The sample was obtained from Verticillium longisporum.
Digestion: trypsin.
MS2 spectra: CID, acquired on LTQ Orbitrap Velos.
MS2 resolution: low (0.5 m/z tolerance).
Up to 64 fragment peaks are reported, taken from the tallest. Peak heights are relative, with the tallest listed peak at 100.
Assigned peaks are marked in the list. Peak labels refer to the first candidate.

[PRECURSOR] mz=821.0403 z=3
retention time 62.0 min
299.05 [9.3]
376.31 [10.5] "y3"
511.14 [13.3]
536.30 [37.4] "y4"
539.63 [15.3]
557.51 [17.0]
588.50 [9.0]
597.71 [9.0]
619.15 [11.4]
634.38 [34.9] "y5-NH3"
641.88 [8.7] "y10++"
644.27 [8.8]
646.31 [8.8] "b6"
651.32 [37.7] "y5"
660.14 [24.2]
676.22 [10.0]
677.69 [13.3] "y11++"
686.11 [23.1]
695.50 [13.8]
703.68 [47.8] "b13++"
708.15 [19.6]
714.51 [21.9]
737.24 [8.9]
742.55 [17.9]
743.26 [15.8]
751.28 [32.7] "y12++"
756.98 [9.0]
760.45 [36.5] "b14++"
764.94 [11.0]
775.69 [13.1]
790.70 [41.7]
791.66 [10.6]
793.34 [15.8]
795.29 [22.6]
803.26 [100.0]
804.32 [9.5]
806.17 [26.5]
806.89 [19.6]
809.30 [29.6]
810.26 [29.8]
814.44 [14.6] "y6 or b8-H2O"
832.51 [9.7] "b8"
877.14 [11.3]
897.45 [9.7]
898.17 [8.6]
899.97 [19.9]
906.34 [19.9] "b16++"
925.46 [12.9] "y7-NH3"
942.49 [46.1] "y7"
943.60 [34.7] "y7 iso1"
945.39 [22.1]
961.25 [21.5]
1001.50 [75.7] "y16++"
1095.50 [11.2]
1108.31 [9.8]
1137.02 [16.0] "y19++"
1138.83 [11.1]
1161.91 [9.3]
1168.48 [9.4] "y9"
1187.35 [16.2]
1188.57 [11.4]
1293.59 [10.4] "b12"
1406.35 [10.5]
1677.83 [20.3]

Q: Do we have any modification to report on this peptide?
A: Yes, specifically carbamidomethylation on C18.

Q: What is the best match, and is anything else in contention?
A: TSTGLWDAEFANLLQYDC[Carbamidomethyl]SNR
Est. probability: 0.99
Other possibilities: nothing close